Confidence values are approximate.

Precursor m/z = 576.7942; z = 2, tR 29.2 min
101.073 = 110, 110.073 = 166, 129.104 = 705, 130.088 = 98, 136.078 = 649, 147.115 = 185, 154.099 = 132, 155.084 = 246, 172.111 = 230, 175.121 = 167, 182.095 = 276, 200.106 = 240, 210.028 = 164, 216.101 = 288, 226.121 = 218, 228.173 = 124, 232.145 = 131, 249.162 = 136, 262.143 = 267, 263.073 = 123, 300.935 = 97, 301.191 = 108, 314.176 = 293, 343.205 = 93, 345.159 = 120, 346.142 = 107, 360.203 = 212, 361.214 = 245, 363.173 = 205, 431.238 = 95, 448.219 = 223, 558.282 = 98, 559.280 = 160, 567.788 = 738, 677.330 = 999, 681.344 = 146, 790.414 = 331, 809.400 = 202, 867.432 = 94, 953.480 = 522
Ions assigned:
175.121 y1 +R
232.145 y2 +G
448.219 y4 +SE
677.330 y6 +TQ
790.414 y7 +I
953.480 y8 +Y
200.106 b2 +QA
363.173 b3 +Y
182.095 b2-18
345.159 b3-18
346.142 b3-17
101.073 a1
172.111 a2
567.788 parent-18^2
216.101 internal QS
343.205 internal ITQ
136.078 imm. Y
ID: QAYITQSEGR
Match confidence: confident, 99%
Runners-up: none in contention
PTMs: none
Chemical formula: C48H77N15O18
Explained intensity: 56%
Precursor neutral mass: 1151.574 Da
Order taken from the database: Q1-A2, T5-Q6, S7-E8

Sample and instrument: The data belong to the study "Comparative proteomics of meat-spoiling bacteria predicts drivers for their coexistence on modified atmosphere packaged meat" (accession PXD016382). Conditions of this sample: material: bacterial cells; medium: meat simulation medium; time: exponential growth phase. The protease used was trypsin. Which instrument and fragmentation? Q Exactive HF-X and HCD.